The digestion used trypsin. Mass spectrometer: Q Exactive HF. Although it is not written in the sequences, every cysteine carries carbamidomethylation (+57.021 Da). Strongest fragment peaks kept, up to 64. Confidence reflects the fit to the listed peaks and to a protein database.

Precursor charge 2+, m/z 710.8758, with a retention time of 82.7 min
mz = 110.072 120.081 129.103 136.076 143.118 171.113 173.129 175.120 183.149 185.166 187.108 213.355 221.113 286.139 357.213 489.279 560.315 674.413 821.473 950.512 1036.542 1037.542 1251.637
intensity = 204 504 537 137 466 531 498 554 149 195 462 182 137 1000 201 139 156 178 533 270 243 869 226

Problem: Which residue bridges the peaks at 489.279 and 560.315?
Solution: Difference 71.036, in line with alanine (A) (residue mass 71.037).

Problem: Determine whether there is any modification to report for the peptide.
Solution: No, none to report.

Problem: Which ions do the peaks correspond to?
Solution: 175.120 -> y1 +R | 489.279 -> y4 +SVQ | 560.315 -> y5 +A | 1036.542 -> y9 | 171.113 -> b2 +VA | 286.139 -> b3 +D | 143.118 -> a2 | 187.108 -> int(VS) | 120.081 -> immonium F

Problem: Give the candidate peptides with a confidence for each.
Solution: VADVSEFLASVQR
Confidence: secure, 99%